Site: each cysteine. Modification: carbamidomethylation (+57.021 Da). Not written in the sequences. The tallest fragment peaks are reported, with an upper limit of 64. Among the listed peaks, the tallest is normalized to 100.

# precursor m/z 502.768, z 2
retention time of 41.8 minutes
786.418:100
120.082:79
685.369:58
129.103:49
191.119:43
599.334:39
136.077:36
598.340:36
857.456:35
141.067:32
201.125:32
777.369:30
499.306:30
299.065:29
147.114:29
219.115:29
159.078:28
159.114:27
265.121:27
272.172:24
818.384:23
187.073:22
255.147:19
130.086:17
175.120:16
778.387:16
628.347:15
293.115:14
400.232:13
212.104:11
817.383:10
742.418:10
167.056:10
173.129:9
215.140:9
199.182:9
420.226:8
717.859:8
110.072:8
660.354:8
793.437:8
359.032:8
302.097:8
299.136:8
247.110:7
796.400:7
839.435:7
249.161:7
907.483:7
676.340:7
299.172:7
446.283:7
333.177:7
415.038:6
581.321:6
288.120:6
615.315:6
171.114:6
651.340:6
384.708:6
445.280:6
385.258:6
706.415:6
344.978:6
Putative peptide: FATGENLPR
Confidence: 99%
Runners-up: none in contention
Elemental formula: C44H69N13O14; Theoretical neutral mass: 1003.5087 Da; Intensity explained: 39%; Cleavages seen: 8 of 8; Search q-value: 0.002; Protein match: Apoptosis inhibitor 5 (API5, Q9BZZ5); Residues: 89-97; Neutral mass: 1003.521 Da
Peak annotations:
y1	175.120
y2	272.172
y3	385.258
y4	499.306
y5	628.347
y6	685.369
y7	786.418
y8	857.456
b2	219.115
y2-17	255.147
y7-18(2+)	384.708
y8-18(2+)	420.226
a2	191.119
internal-TGE	288.120
imm. F	120.082

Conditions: Organism of origin: Homo sapiens. The sample: strain: RKO; material: cell lysate; health: colorectal cancer; treatment: glyceraldehyde 3-phosphate. The peptides result from digestion with trypsin. The instrument in this experiment was Orbitrap Fusion Lumos; ions were fragmented by HCD.